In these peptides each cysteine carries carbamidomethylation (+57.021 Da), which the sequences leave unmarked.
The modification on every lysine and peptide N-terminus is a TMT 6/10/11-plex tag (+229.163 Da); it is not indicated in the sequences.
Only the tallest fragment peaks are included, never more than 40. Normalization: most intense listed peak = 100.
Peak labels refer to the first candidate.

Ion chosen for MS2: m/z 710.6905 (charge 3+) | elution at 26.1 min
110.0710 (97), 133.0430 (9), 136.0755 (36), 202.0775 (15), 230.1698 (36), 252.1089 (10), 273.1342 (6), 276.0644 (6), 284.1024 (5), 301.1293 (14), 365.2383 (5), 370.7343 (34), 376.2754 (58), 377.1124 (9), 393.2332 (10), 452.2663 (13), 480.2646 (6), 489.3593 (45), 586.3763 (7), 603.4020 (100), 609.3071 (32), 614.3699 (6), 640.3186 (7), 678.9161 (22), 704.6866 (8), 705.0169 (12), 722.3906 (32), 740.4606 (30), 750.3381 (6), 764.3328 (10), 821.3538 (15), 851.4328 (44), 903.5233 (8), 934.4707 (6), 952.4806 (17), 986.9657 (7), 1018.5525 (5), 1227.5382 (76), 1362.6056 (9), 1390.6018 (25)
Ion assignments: 376.2754: y1 | 489.3593: y2 | 603.4020: y3 | 740.4606: y4 | 370.7343: y4(2+) | 903.5233: y5 | 452.2663: y5(2+) | 1018.5525: y6 | 640.3186: y8(2+) | 393.2332: b1 | 480.2646: b2 | 609.3071: b3 | 722.3906: b4 | 851.4328: b5 | 952.4806: b6 | 1227.5382: b8 | 1390.6018: b9 | 764.3328: b10(2+) | 821.3538: b11(2+) | 586.3763: y3-NH3 | 934.4707: b6-H2O | 365.2383: a1 | 1362.6056: a9 | 704.6866: precursor-H2O(3+) | 705.0169: precursor-NH3(3+) | 252.1089: int HN | 273.1342: int YH-CO | 276.0644: int CD | 301.1293: int YH | 377.1124: int TCD | 110.0710: imm. H | 133.0430: imm. C(cam) | 136.0755: imm. Y | 230.1698: tag ion
Assignment: YSEIETCDYHNIK, probability 95%; alternatively YSEIETCDYHNLK, probability 5%
Chemical formula: C88[13C]8H146N20[15N]2O30S; Matched intensity: 93%; Bonds covered: 12 of 12; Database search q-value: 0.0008; Precursor neutral mass: 2129.050 Da

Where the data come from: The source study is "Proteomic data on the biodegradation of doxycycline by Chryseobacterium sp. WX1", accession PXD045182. The sample analysed here came from Chryseobacterium sp. P567. The sample: strain: WX1; material: cells; time: 24 h; medium: doxycycline degradation medium. Proteins were subjected to digestion with trypsin. The spectra come from Orbitrap Exploris 480, and fragmentation was by HCD.